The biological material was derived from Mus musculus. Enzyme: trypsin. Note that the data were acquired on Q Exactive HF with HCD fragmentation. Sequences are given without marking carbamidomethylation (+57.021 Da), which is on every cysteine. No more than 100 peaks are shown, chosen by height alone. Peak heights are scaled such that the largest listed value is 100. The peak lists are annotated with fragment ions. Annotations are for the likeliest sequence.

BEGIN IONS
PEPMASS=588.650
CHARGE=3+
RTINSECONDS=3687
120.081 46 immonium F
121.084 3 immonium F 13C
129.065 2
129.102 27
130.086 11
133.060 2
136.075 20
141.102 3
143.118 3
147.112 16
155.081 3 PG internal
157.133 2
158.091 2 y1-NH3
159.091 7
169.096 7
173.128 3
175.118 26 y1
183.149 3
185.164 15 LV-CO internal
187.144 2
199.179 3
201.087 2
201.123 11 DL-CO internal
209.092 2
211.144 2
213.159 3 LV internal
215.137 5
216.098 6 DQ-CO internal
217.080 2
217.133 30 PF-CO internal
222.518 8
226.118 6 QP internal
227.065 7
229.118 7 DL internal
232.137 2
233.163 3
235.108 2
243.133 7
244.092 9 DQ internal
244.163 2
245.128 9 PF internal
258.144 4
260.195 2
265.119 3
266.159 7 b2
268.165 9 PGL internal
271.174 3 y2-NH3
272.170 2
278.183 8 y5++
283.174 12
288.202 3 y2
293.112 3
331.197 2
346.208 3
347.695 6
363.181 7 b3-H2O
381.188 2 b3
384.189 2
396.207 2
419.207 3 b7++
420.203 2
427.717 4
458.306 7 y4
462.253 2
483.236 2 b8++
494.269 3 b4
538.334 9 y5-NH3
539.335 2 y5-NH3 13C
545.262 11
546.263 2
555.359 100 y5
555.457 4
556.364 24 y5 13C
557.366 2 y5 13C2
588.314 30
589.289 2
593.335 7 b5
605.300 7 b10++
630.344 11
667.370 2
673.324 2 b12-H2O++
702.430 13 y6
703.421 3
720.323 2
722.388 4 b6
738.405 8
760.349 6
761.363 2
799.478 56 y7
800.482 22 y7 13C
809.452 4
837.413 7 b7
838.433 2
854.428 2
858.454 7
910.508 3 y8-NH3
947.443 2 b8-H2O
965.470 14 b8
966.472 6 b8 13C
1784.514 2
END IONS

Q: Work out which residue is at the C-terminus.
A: The residue is arginine (R).

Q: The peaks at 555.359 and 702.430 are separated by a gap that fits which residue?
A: Delta = 147.071; match: phenylalanine (F) (residue mass 147.068).

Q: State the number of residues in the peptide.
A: The peptide has 15 residues.

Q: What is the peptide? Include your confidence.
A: HKDLVEDQPFPGLLR
Confidence: secure, 99%

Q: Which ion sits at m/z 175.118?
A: Ion y1 is the peak at m/z 175.118: the last residue (R), charge 1+.

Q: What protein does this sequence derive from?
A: Mitochondrial mRNA pseudouridine synthase Rpusd3 (Rpusd3, Q14AI6), residues 45 to 59.

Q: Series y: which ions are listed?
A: y1, y2, y4, y5, y6 and y7.

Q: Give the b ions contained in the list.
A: b2, b3, b4, b5, b6, b7, b8 and b10.